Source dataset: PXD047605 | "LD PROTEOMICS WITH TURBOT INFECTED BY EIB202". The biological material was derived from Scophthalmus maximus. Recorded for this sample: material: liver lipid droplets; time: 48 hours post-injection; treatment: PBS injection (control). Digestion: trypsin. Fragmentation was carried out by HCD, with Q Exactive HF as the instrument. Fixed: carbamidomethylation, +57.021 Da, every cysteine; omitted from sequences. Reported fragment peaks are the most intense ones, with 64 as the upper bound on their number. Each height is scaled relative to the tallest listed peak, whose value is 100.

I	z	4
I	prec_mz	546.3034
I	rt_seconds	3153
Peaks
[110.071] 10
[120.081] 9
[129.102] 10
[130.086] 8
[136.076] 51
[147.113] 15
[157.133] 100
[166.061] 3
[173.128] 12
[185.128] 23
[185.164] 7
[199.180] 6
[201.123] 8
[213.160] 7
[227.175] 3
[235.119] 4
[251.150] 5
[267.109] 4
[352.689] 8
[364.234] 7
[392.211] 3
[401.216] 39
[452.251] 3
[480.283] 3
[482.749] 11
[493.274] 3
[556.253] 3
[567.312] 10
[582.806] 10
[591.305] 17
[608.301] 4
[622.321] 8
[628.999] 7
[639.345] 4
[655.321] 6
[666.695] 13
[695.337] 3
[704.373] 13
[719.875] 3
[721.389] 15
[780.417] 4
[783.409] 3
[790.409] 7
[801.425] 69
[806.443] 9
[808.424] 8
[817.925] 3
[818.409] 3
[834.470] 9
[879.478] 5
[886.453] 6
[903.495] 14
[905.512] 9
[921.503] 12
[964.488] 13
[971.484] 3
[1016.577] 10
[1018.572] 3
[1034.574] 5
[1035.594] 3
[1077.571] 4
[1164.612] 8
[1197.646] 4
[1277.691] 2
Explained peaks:
147.113  y1 +K
480.283  y4 +SFV
567.312  y5 +S
704.373  y6 +H
352.689  y6(2+)
801.425  y7 +P
401.216  y7(2+)
964.488  y8 +Y
482.749  y8(2+)
1077.571  y9 +L
1164.612  y10 +S
582.806  y10(2+)
1277.691  y11 +I
639.345  y11(2+)
817.925  y14(2+) +EEV
886.453  y15(2+) +H
591.305  y15(3+)
628.999  y16(3+) +L
666.695  y17(3+) +L
185.128  b2 +AI
806.443  b7
905.512  b8 +V
129.102  y1-H2O
130.086  y1-NH3
783.409  y7-H2O
392.211  y7-H2O(2+)
157.133  a2
173.128  int(IS-CO)
185.164  int(VI-CO)
199.180  int(IL-CO)
201.123  int(IS)
213.160  int(VI)
227.175  int(IL)
235.119  int(PH)
251.150  int(LH)
267.109  int(HE)
364.234  int(LLH)
493.274  int(LLHE)
556.253  int(PHSSF)
655.321  int(PHSSFV)
110.071  H immonium
120.081  F immonium
136.076  Y immonium
Call: AILLHEEVISLYPHSSFVK - 99%
Mods: none; Molecular formula: C103H160N24O28; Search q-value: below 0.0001; Measured neutral mass: 2181.184 Da